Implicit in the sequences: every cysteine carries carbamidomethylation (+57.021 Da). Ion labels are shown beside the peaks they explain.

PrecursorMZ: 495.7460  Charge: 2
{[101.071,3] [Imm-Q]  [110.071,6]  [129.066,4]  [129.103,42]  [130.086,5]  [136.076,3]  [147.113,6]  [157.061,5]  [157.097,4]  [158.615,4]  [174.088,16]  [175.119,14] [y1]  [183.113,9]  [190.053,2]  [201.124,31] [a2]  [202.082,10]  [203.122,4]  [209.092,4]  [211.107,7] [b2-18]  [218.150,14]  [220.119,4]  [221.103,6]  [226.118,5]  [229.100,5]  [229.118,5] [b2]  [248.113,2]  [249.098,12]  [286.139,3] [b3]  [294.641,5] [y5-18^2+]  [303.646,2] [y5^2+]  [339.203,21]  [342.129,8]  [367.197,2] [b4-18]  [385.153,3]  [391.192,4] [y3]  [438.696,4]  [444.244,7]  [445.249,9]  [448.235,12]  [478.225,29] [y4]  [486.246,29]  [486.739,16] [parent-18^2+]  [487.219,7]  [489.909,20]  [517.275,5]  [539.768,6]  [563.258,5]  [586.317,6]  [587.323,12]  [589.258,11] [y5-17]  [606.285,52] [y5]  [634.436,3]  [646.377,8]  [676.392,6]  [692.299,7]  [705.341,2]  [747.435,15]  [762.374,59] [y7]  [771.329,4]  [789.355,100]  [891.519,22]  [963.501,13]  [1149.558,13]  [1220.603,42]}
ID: EVGVQSSER (confidence 0.99)
Molecular formula: C39H67N13O17
Theoretical neutral mass: 989.4778 Da
Precursor neutral mass: 989.477 Da
Residues whose order the peaks leave open: E1-V2, S7-E8

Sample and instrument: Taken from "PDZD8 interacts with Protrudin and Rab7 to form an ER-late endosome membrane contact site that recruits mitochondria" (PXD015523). The sample was taken from Homo sapiens. Sample conditions: strain: HCT116; material: cells; treatment: DSP crosslinking; extract: immunoprecipitation, on-bead tryptic digest. The proteins underwent trypsin digestion. The experiment used Q Exactive Plus as its mass spectrometer. Fragment m/z values are singly charged equivalents where a charge could be assigned, and as recorded otherwise.